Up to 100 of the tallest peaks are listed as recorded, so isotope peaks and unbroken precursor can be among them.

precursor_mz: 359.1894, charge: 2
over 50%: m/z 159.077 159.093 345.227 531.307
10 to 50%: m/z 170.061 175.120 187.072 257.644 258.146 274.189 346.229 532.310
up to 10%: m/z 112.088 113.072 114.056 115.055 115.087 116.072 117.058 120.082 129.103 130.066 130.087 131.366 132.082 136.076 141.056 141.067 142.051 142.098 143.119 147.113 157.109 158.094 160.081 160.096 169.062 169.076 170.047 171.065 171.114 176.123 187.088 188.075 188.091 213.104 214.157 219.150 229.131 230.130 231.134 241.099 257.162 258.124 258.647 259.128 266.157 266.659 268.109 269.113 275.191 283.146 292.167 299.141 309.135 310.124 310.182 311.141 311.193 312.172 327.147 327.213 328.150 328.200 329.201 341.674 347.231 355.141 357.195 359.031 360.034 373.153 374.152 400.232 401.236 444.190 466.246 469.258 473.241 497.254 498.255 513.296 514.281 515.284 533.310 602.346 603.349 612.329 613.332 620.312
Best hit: DAWAVR
Posterior probability: 0.98
Competing matches: none in contention
Modifications: none
Chemical formula: C32H48N10O9
Theoretical neutral mass: 716.3606 Da
Mass error: +5.1 ppm
Intensity explained: 84%
Backbone bonds with an ion: 5 of 5
From protein: Aspartate aminotransferase, mitochondrial (GOT2, P00505)
Residues: 257-262
Observed mass: 716.364 Da
Residues whose order the peaks leave open: none
Peak identities: 175.12 y1; 274.19 y2; 345.23 y3; 531.31 y4; 266.16 y4++; 602.35 y5; 187.07 b2; 373.15 b3; 444.19 b4; 157.11 y1-H2O; 158.09 y1-NH3; 257.16 y2-NH3; 328.20 y3-NH3; 513.30 y4-H2O; 514.28 y4-NH3; 257.64 y4-NH3++; 169.06 b2-H2O; 355.14 b3-H2O; 159.08 a2; 143.12 int(AV-CO); 171.11 int(AV); 230.13 int(AW-CO); 258.12 int(AW); 357.20 int(WAV); 112.09 Imm-R-NH3; 159.09 Imm-W; 160.08 a2 M+1; 160.10 Imm-W M+1; 176.12 y1 M+1; 188.08 b2 M+1; 231.13 int(AW-CO) M+1; 258.15 y4-NH3++ M+1; 258.65 y4-NH3++ M+2; 259.13 int(AW) M+1; 266.66 y4++ M+1; 275.19 y2 M+1; 329.20 y3-NH3 M+1; 346.23 y3 M+1; 347.23 y3 M+2; 515.28 y4-NH3 M+1; 532.31 y4 M+1; 533.31 y4 M+2; 603.35 y5 M+1

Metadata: The sample under study is from Homo sapiens. Enzyme: trypsin. Peptide fragmentation: HCD.